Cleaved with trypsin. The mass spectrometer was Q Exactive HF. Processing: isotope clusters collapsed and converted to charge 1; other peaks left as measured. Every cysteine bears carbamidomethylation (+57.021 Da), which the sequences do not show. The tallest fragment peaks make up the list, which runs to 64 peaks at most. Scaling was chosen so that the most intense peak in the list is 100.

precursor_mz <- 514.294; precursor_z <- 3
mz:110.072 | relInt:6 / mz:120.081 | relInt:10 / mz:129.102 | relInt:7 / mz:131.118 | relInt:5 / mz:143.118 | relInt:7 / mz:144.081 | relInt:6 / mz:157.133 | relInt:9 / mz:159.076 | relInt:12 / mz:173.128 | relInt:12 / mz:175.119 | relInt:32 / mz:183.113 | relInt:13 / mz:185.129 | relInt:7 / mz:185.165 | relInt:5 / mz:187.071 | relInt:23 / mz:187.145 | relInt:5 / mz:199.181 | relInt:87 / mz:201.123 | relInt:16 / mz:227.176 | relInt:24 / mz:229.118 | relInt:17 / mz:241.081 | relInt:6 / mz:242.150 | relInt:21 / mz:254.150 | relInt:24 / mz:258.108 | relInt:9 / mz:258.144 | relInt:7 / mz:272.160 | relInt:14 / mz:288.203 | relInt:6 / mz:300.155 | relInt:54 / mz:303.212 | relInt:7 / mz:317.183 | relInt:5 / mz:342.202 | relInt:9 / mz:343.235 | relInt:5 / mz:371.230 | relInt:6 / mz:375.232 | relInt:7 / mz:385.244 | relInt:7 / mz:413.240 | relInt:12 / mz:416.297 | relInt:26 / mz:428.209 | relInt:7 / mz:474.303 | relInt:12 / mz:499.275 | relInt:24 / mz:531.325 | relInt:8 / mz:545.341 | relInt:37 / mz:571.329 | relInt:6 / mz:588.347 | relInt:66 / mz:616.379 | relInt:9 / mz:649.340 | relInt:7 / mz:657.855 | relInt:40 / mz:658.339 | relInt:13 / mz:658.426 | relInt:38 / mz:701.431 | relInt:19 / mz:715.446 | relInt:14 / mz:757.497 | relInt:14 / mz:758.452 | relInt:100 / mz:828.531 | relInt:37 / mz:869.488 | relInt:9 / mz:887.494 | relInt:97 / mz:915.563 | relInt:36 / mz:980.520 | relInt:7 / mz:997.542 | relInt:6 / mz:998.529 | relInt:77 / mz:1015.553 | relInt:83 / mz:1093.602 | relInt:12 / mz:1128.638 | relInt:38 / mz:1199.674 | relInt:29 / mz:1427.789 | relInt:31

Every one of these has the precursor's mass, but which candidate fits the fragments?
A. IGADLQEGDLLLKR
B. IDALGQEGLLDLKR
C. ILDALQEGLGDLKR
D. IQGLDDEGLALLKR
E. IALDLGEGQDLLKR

C fits best.

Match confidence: 99%
Ions assigned: 758.45 [y7] | 887.49 [y8] | 199.18 [a2] | 1015.55 [y9] | 998.53 [y9-17] | 588.35 [y5] | 300.16 [internal LDA] | 657.86 [y12^2+] | 1128.64 [y10] | 175.12 [y1] | 1427.79 [y13] | 1199.67 [y11] | 416.30 [y3] | 499.28 [y9-18^2+] | 227.18 [b2] | 187.07 [internal DA] | 242.15 [internal LQ] | 701.43 [y6] | 229.12 [internal LD] | 201.12 [internal LD-28] | 413.24 [b4] | 159.08 [internal DA-28] | 258.11 [internal QE] | 157.13 [internal AL-28] | 342.20 [b3] | 869.49 [y8-18] | 531.33 [y4] | 303.21 [y2] | 385.24 [a4] | 649.34 [y12-17^2+] | 185.13 [internal AL] | 997.54 [y9-18]